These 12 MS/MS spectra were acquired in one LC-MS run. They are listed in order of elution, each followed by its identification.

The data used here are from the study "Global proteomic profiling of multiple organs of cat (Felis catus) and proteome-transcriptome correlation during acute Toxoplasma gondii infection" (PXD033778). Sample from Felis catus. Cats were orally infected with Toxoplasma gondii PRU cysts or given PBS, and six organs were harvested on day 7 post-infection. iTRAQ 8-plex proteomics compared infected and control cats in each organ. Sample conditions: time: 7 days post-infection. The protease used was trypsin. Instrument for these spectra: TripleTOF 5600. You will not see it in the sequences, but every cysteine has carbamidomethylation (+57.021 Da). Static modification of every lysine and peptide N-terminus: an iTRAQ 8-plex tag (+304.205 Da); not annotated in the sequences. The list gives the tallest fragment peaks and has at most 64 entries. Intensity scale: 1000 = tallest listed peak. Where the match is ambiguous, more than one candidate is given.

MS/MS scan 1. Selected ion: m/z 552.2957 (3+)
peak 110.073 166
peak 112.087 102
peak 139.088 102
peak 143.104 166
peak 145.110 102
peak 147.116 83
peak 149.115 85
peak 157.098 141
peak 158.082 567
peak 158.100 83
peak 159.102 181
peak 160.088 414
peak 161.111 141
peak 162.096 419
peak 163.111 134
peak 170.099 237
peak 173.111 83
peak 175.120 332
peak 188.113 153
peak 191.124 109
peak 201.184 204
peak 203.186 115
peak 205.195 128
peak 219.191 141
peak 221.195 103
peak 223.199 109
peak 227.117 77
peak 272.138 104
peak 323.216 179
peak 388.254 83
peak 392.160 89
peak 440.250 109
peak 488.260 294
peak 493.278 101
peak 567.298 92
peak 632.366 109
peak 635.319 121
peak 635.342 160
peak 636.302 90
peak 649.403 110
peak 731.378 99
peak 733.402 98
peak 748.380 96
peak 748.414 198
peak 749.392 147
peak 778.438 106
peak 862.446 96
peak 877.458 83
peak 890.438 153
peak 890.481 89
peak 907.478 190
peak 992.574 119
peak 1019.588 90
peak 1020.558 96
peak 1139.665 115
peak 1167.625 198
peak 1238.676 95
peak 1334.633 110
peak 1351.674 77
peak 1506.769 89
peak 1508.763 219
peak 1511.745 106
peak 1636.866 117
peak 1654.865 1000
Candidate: TSREEIFAQNR [confident]
Fragment ions: y1 at 175.120, y4 at 488.260, b7 at 1167.625, y6 at 748.414, b5 at 907.478, b5-17 at 890.438, y5 at 635.319, a6 at 992.574, b3 at 649.403, b3-17 at 632.366, b4 at 778.438, y2-17 at 272.138, immonium R-17 at 112.087, y6-17 at 731.378, b6 at 1020.558, b8 at 1238.676, y7 at 877.458

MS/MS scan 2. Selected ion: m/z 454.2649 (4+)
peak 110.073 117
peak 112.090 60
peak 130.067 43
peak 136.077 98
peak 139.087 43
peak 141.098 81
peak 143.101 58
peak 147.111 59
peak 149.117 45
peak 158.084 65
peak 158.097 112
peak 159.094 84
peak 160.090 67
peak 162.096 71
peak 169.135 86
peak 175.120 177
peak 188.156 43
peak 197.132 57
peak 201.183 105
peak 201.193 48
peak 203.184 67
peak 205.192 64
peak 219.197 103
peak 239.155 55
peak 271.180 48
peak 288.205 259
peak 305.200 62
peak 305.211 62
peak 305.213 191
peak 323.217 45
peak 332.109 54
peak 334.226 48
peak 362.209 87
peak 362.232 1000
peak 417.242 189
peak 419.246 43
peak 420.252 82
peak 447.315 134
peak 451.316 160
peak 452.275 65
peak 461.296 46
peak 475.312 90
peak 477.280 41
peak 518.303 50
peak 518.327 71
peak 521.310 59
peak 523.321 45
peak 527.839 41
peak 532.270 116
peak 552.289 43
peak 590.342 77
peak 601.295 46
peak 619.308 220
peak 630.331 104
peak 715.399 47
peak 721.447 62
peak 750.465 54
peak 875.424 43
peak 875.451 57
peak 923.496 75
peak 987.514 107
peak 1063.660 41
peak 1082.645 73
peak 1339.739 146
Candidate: GLPVRPASLSDELR [confident]
Fragment ions: b1 at 362.232, y2 at 288.205, y5 at 619.308, intact tag at 305.213, y3 at 417.242, y1 at 175.120, y12 at 1339.739, a2 at 447.315, y4 at 532.270, y9 at 987.514, b2 at 475.312, b8 at 1082.645, int SDE at 332.109, y2-17 at 271.180, y5-18 at 601.295

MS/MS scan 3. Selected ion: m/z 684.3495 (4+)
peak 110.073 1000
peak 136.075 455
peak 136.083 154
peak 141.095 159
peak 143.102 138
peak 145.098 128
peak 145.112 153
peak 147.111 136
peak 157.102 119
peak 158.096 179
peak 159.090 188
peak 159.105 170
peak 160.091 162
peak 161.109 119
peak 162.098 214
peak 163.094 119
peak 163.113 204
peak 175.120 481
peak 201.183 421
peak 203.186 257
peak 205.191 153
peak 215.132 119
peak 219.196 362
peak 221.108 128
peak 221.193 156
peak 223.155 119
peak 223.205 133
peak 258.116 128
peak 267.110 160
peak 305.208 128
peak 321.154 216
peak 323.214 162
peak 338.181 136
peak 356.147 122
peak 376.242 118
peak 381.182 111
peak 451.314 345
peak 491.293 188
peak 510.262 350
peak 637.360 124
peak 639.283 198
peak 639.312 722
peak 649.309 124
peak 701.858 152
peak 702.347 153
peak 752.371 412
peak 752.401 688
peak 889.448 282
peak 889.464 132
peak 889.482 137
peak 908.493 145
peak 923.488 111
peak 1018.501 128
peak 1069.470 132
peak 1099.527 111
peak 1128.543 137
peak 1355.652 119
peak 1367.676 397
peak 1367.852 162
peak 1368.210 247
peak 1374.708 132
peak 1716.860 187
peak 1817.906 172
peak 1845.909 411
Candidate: WAETVRPEEVSQEHIETAYR [probable]
Fragment ions: immonium H at 110.073, y5 at 639.312, y6 at 752.401, y1 at 175.120, immonium Y at 136.075, b13 at 1845.909, precursor^2+ at 1367.676, y4 at 510.262, y7 at 889.448, y2-17 at 321.154, immonium W at 159.090, b1 at 491.293, b12 at 1716.860, int EH at 267.110, b9^2+ at 701.858, y9-18 at 1128.543, y2 at 338.181, y8 at 1018.501

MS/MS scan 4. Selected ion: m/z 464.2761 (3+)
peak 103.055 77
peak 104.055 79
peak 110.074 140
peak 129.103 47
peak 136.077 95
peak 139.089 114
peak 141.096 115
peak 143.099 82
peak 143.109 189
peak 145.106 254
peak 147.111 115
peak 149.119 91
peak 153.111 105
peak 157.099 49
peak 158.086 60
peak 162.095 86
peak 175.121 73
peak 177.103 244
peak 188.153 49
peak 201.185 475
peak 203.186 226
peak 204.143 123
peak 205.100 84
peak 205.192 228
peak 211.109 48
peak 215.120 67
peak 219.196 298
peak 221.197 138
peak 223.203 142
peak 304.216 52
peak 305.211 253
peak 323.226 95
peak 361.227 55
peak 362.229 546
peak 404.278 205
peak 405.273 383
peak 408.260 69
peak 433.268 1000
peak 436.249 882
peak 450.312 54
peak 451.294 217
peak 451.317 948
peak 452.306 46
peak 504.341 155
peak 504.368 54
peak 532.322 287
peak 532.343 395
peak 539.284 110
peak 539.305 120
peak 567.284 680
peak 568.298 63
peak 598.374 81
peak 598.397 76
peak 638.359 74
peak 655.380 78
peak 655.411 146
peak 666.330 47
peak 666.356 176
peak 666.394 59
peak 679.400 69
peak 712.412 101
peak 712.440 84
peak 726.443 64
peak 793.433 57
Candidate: GAVFGGFK [probable]
Fragment ions: b2 at 433.268, y1 at 451.317, b1 at 362.229, b3 at 532.343, a2 at 405.273, intact tag at 305.211, a3 at 504.341, y3 at 655.411, y4 at 712.440, y2 at 598.397, b4 at 679.400

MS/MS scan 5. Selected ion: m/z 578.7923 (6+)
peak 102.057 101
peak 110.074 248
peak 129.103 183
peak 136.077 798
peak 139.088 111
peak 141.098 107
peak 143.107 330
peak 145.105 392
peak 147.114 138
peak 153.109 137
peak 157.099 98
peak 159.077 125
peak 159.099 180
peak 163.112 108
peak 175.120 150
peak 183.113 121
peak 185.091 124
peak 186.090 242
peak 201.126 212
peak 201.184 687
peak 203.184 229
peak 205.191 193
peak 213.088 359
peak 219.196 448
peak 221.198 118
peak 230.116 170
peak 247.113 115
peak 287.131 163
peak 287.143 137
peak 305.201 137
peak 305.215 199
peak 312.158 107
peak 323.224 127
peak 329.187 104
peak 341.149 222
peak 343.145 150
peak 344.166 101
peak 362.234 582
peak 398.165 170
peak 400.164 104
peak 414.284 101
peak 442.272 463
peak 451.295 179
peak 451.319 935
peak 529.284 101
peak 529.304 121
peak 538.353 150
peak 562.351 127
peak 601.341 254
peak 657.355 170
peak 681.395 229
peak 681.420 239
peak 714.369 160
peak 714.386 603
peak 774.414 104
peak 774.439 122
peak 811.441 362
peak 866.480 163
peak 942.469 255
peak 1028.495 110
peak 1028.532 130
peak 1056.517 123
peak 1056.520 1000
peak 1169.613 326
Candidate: HSQGPMNLLSDPDQGVEVTGQYETEK [probable]
Fragment ions: b7 at 1056.520, y1 at 451.319, immonium Y at 136.077, b4 at 714.386, b1 at 442.272, b5 at 811.441, b8 at 1169.613, b6 at 942.469, immonium H at 110.074, y3 at 681.420, intact tag at 305.215, b3 at 657.355, int PDQG at 398.165, int PMN at 343.145, a7 at 1028.532, y2-18 at 562.351, b2 at 529.304, int GPMN at 400.164, b3^2+ at 329.187, immonium E at 102.057, a1 at 414.284

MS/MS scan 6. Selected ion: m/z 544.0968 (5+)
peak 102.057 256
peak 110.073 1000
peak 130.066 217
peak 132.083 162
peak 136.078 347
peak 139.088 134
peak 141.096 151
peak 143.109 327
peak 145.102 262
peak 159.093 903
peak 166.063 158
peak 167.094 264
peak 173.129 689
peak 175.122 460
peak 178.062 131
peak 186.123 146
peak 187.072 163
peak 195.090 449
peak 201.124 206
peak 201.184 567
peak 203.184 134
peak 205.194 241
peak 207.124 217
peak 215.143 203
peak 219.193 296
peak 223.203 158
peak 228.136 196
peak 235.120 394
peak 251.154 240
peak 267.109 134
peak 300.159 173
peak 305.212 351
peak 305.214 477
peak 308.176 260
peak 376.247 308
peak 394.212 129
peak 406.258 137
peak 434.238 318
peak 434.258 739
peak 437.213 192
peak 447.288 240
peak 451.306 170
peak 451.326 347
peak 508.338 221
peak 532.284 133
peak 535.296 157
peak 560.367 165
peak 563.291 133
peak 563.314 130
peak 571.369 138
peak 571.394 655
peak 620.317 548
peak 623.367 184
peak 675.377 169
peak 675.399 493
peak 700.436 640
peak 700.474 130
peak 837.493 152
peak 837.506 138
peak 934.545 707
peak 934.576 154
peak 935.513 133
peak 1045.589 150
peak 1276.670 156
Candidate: EEGASLELGHLNVEPHEGLLLR [probable]
Fragment ions: immonium H at 110.073, b1 at 434.258, y8 at 934.545, y5 at 571.394, y6 at 700.436, b3 at 620.317, y1 at 175.122, intact tag at 305.212, int ELGH at 437.213, a2 at 535.296, y7 at 837.493, y9-18 at 1045.589, a1 at 406.258, b2 at 563.291

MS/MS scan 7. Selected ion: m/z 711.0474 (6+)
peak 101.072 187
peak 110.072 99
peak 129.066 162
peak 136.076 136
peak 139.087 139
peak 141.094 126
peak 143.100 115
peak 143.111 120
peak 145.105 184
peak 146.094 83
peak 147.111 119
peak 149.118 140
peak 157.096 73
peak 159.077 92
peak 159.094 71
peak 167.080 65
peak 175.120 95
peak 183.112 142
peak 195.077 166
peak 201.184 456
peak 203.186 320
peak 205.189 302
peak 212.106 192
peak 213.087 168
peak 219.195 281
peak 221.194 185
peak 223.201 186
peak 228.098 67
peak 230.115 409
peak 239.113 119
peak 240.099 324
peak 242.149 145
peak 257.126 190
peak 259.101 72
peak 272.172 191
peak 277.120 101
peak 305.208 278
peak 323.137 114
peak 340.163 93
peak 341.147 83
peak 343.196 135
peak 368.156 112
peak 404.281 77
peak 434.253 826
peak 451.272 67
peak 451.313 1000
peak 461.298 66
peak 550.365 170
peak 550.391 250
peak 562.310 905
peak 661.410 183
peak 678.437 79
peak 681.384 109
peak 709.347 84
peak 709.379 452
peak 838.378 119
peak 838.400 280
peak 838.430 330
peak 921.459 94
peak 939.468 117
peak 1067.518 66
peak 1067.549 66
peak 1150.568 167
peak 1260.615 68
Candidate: EQFETQTQLLQQQVTGSTQEIKDNEAQVK [probable]
Fragment ions: y1 at 451.313, b2 at 562.310, b1 at 434.253, b3 at 709.379, b4 at 838.430, y2 at 550.391, y3-17 at 661.410, b7-18 at 1150.568, int TQL at 343.196, b5 at 939.468, a3 at 681.384, b5-18 at 921.459, y3 at 678.437, b6 at 1067.518

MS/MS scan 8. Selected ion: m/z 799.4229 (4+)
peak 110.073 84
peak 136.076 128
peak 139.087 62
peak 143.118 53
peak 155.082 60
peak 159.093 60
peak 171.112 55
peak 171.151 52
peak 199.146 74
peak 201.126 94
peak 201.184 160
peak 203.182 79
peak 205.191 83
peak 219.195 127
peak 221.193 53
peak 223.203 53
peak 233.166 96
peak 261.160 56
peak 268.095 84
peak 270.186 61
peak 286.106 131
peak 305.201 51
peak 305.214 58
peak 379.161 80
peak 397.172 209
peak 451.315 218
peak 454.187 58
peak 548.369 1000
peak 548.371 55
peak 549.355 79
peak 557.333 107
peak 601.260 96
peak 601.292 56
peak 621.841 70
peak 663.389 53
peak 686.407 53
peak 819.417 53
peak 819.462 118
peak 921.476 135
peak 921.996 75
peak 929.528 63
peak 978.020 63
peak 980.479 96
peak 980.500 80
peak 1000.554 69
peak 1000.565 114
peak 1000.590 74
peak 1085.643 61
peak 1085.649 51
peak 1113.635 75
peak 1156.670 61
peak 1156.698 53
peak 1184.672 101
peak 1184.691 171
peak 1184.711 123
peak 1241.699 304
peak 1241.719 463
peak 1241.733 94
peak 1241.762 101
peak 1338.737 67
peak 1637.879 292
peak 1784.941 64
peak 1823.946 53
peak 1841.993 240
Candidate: ERIPEALAGPPSDFGLFLSDDDPK [confident]
Fragment ions: b9 at 1241.719, b13 at 1637.879, b15 at 1841.993, y1 at 451.315, int PPSD at 397.172, b8 at 1184.691, b15^2+ at 921.476, b6 at 1000.565, b7^2+ at 557.333, y6 at 980.479, int PPSDFG at 601.260, b7 at 1113.635, b14 at 1784.941, b16^2+ at 978.020, b5 at 929.528, intact tag at 305.214, y2 at 548.371, y3 at 663.389, b3-17 at 686.407, a8 at 1156.698, b15-18 at 1823.946

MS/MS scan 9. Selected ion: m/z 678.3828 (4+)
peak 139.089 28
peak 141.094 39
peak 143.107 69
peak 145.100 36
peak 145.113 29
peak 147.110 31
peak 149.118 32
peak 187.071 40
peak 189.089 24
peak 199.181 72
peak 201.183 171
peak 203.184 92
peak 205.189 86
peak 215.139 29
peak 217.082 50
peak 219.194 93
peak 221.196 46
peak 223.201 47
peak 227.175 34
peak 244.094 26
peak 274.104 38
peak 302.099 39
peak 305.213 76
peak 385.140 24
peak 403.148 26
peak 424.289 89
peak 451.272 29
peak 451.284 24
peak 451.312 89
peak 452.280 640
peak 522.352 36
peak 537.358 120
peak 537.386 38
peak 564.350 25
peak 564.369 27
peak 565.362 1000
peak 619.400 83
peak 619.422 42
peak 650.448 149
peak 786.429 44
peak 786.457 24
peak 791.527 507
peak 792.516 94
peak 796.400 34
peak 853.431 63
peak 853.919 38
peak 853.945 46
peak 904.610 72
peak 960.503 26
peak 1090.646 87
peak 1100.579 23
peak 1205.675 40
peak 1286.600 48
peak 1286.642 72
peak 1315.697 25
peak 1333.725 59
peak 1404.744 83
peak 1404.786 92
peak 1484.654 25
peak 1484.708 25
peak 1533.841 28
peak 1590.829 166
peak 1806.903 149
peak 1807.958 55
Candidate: FLILITDGEAQDSVREPAK [confident]
Fragment ions: b2 at 565.362, b1 at 452.280, b4 at 791.527, y12 at 1590.829, a3 at 650.448, y14 at 1806.903, y10 at 1404.786, y1 at 451.312, a1 at 424.289, y7 at 1090.646, y3 at 619.400, intact tag at 305.213, int LI-28 at 199.181, b5 at 904.610, y13^2+ at 853.431, y9 at 1333.725, int TD at 217.082, int GE at 187.071, y8 at 1205.675, int TDG at 274.104, y2 at 522.352, int LI at 227.175, int IT at 215.139, y15^2+ at 960.503

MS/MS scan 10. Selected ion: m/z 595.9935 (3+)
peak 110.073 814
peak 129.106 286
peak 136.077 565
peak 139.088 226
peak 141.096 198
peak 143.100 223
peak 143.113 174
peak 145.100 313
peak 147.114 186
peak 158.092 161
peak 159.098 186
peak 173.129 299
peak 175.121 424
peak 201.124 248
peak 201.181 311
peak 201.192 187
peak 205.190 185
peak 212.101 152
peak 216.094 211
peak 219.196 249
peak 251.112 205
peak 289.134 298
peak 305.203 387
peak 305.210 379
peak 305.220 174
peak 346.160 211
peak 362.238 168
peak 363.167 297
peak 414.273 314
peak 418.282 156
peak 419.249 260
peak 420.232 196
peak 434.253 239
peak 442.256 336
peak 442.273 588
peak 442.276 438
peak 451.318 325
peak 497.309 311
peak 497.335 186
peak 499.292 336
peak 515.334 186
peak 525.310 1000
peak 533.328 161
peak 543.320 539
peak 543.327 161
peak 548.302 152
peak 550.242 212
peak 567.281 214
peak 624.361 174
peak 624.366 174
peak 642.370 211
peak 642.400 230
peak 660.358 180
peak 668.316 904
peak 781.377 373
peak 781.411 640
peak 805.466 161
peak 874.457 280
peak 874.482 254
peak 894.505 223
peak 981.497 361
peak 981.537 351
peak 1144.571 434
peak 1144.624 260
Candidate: HTVYSIITNFMR [probable]
Fragment ions: b2-18 at 525.310, y5 at 668.316, immonium H at 110.073, y6 at 781.411, b1 at 442.273, immonium Y at 136.077, b2 at 543.320, y9 at 1144.571, y1 at 175.121, y8 at 981.537, a1 at 414.273, int TV-28 at 173.129, y2-17 at 289.134, b5-18 at 874.482, int TV at 201.124, b3 at 642.400, y7 at 894.505, y4 at 567.281, y4-17 at 550.242, a2 at 515.334, b3-18 at 624.366, y1-17 at 158.092, b4 at 805.466

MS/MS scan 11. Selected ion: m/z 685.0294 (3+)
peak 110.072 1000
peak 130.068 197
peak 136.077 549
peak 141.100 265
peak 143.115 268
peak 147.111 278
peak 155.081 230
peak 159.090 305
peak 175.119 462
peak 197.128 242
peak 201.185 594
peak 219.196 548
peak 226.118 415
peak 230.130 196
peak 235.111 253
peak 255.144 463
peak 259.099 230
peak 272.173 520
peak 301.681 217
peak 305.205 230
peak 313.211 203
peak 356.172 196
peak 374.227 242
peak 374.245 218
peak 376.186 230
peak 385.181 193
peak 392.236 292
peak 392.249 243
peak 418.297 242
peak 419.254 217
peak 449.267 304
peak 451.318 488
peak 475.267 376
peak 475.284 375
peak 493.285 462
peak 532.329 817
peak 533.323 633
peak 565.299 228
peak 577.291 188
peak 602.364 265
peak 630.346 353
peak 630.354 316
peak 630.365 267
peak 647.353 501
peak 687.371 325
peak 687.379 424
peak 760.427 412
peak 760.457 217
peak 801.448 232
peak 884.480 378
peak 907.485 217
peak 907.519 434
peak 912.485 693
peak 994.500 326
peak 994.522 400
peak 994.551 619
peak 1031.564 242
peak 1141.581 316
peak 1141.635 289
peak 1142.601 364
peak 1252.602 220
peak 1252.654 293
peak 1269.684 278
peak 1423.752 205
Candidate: STHGPQFSFLDIFPR [confident]
Fragment ions: immonium H at 110.072, y4 at 532.329, b6 at 912.485, y2 at 272.173, y5 at 647.353, y2-17 at 255.144, y1 at 175.119, b2 at 493.285, y7 at 907.519, y6 at 760.427, y8 at 994.522, b2-18 at 475.284, b4 at 687.371, b3 at 630.354, y10-17 at 1252.654, y10 at 1269.684, a3 at 602.364, b1 at 392.249, int FLD at 376.186, y12 at 1423.752

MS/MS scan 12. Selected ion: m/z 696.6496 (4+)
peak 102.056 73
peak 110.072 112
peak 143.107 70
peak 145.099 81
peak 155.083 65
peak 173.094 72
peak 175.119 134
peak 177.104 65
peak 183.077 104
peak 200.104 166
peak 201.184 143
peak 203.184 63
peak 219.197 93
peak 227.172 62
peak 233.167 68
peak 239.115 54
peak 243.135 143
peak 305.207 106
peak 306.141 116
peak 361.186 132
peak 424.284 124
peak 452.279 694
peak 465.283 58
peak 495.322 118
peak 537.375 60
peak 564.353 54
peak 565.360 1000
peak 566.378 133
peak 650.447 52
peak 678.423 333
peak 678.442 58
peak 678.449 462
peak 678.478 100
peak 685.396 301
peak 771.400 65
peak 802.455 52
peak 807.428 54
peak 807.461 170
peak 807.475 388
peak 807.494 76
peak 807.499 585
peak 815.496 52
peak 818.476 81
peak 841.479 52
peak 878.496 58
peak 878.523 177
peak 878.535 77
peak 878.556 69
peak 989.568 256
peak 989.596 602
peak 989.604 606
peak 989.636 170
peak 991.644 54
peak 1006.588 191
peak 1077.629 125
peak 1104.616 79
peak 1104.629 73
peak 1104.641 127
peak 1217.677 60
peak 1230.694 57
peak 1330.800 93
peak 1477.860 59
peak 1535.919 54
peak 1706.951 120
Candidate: FLLEAQAATGFLLDPVKGER [confident]
Fragment ions: b2 at 565.360, b1 at 452.279, y6 at 989.604, b3 at 678.449, b6-17 at 989.568, b6 at 1006.588, b5 at 878.523, int AQ at 200.104, int LE at 243.135, y1 at 175.119, y3 at 361.186, b7 at 1077.629, a1 at 424.284, y13 at 1706.951, y9 at 1330.800, y12^2+ at 818.476, b4 at 807.494, immonium E at 102.056, y7 at 1104.629, a2 at 537.375, y10 at 1477.860, a3 at 650.447, int PVKGE at 815.496